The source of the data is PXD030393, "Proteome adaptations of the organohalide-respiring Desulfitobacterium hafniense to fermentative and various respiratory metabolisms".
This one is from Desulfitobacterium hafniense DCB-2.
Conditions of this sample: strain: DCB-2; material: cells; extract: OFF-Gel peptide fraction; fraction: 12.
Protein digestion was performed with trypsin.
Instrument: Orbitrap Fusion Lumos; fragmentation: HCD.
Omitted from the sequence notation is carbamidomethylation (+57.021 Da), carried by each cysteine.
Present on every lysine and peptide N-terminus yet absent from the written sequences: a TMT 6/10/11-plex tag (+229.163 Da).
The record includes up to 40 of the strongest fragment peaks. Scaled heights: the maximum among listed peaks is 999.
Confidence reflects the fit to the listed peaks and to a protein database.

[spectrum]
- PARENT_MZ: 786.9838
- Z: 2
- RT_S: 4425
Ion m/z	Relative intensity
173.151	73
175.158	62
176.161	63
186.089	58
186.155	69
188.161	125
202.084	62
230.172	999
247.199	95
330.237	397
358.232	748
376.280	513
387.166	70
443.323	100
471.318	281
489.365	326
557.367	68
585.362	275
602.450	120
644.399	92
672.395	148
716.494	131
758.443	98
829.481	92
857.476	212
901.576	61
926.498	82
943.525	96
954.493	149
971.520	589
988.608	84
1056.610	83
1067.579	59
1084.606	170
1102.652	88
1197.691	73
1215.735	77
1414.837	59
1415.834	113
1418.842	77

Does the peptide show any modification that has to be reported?
Modifications to report: none.

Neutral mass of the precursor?
1571.953 Da, where the mass equals 2 times (m/z − 1.00728).

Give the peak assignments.
y1 (376.28), y2 (489.37), y3 (602.45), y4 (716.49), y6 (901.58), y7 (988.61), y8 (1102.65), y9 (1215.74), b1 (358.23), b2 (471.32), b3 (585.36), b4 (672.40), b6 (857.48), b7 (971.52), b8 (1084.61), b9 (1197.69), b7-NH3 (954.49), b8-NH3 (1067.58), a1 (330.24), a2 (443.32), a3 (557.37), a4 (644.40), a6 (829.48), a7 (943.53), a8 (1056.61), NA internal (186.09), NS internal (202.08), NSNA internal (387.17), cleaved tag (230.17)

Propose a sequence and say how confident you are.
{"QLNSNANIIK": "almost certain"}

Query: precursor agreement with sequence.
The error is +8.2 ppm relative to the theoretical m/z of 786.9773.

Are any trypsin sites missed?
No missed sites.

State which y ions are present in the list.
y1, y2, y3, y4, y6, y7, y8 and y9.

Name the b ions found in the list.
b1, b2, b3, b4, b6, b7, b8 and b9.